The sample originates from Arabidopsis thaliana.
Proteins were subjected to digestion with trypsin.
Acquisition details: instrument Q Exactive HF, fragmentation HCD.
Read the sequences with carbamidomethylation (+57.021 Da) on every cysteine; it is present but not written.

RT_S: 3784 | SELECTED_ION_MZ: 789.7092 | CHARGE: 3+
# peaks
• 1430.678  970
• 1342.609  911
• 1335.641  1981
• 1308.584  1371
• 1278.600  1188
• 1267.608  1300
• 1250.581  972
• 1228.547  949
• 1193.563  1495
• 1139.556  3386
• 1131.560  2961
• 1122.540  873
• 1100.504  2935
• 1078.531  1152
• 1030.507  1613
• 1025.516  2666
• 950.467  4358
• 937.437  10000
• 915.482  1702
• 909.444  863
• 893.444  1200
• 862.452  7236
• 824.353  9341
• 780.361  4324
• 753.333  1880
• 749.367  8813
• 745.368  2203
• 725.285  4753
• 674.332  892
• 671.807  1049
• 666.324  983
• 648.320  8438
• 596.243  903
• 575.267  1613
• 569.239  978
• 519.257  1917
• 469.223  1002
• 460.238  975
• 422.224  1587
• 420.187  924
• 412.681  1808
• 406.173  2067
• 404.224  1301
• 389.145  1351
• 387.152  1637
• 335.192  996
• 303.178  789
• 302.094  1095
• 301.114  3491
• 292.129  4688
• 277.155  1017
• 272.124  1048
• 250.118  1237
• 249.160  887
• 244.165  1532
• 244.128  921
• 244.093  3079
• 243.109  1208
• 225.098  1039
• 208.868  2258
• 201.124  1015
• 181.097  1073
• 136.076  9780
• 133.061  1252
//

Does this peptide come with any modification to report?
Negative.

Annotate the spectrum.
[(335.192, "y3"), (422.224, "y4"), (648.320, "y6"), (749.367, "y7"), (862.452, "y8"), (1025.516, "y9"), (1139.556, "y10"), (1267.608, "y11"), (1430.678, "y12"), (950.467, "y16++"), (225.098, "b2"), (596.243, "b5"), (725.285, "b6"), (824.353, "b7"), (412.681, "b7++"), (937.437, "b8"), (469.223, "b8++"), (1100.504, "b9"), (1342.609, "b11"), (671.807, "b11++"), (753.333, "b12++"), (1122.540, "y10-NH3"), (1250.581, "y11-NH3"), (909.444, "a8"), (243.109, "QN internal"), (244.093, "QD internal"), (249.160, "IY-CO internal"), (277.155, "IY internal"), (292.129, "YQ internal"), (406.173, "YQN internal"), (519.257, "IYQN internal"), (569.239, "YQNY internal"), (136.076, "imm(Y)")]

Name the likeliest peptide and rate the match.
HSQDQEVIYQNYITPESSTK, probability 99%

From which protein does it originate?
Calcineurin-like metallo-phosphoesterase superfamily protein (At1g53710, A8MQN4), residues 257 to 276 (shared; other genes: 3).

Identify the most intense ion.
The ion at m/z 937.437 is b8, corresponding to the first 8 residues (HSQDQEVI), charge 1+.